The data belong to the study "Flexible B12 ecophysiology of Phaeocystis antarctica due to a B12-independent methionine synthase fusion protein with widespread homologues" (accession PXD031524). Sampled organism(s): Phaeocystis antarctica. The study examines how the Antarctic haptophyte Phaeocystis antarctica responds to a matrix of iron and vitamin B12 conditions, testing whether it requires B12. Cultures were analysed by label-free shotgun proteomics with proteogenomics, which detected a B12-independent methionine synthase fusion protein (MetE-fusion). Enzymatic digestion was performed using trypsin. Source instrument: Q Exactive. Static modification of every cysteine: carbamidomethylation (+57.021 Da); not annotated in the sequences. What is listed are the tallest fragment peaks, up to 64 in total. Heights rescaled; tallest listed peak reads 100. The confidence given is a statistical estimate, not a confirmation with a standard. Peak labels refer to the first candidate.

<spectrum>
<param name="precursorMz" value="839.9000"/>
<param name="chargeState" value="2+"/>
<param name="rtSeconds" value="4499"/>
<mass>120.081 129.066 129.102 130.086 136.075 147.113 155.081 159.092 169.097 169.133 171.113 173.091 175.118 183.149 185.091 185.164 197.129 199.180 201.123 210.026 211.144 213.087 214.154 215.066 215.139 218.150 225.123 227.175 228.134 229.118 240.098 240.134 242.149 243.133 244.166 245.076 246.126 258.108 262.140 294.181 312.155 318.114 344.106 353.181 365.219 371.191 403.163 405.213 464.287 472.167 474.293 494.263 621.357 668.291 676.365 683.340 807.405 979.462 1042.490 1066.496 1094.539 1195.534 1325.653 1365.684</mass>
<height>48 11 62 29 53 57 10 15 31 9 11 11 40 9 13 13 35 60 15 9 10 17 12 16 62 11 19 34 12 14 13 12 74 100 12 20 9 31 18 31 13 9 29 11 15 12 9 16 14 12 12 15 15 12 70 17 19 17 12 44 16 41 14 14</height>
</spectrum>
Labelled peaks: [(147.113, "y1 +K"), (218.150, "y2 +A"), (365.219, "y3 +F"), (464.287, "y4 +V"), (676.365, "y6 +PD"), (807.405, "y7 +M"), (979.462, "y9 +GD"), (1066.496, "y10 +S"), (1195.534, "y11 +E"), (243.133, "b2 +LE"), (129.102, "y1-H2O"), (130.086, "y1-NH3"), (201.123, "y2-NH3"), (225.123, "b2-H2O"), (215.139, "a2"), (312.155, "int. PDV"), (353.181, "int. ELQ-H2O"), (371.191, "int. ELQ"), (120.081, "Imm-F")]
Proposed sequence: LELQESGDMPDVFAK
How sure: 98%
Mods: none
Molecular formula: C73H115N17O26S
Calculated mass: 1677.7920 Da
Mass error: -3.9 ppm
Explained intensity: 43%
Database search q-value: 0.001
Protein: FACT complex subunit SSRP1 (PANT1444_LOCUS3342, A0A7S0E5U4)
Species: Phaeocystis antarctica
Precursor neutral mass: 1677.785 Da